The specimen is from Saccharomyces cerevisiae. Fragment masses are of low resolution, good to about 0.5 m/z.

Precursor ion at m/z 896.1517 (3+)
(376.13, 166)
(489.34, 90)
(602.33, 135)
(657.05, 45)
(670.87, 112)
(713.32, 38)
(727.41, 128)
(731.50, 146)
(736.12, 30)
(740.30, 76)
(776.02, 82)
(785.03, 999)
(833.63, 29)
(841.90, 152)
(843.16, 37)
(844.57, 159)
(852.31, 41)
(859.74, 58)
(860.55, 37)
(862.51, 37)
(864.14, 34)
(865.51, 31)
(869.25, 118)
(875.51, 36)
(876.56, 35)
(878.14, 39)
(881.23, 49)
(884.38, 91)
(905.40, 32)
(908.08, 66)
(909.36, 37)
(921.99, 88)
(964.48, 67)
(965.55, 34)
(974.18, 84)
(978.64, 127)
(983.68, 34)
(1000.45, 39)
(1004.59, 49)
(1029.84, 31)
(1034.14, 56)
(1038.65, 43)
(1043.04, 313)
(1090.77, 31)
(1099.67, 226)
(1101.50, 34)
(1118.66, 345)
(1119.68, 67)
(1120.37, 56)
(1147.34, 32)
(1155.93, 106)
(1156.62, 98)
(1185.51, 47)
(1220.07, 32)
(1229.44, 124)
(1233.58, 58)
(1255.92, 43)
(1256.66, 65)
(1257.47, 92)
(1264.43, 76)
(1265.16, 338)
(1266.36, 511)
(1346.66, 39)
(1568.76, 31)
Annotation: 376.13 is y1 +K[+229.1629], 489.34 is y2 +I, 602.33 is y3 +L, 731.50 is y4 +E, 844.57 is y5 +L, 1004.59 is y6 +C[+57.0215], 1118.66 is y7 +N, 1233.58 is y8 +D, 1346.66 is y9 +L, 974.18 is y12²⁺ +ENK[+229.1629], 1038.65 is y13²⁺ +E, 1120.37 is y14²⁺ +Y, 1185.51 is y15²⁺ +M, 740.30 is b4, 869.25 is b5 +E, 670.87 is b7²⁺ +NK[+229.1629], 727.41 is b8²⁺ +L, 1568.76 is b9 +D, 785.03 is b9²⁺, 841.90 is b10²⁺ +N, 921.99 is b11²⁺ +C[+57.0215], 978.64 is b12²⁺ +L, 1043.04 is b13²⁺ +E, 1099.67 is b14²⁺ +L, 1155.93 is b15²⁺ +I, 1101.50 is y7-NH3, 776.02 is b9-H2O²⁺, 1119.68 is y7 isotope
Proposed sequence: [+229.1629]-SMYEENK[+229.1629]LDNC[+57.0215]LELIK[+229.1629] (prob. 99%)
Precursor mass error: +0.2 ppm | Explained intensity: 62% | Cleavages seen: 14 of 15 | Protein's organism: Saccharomyces cerevisiae | Neutral mass: 2685.433 Da | Order not shown by the fragments: N6-K7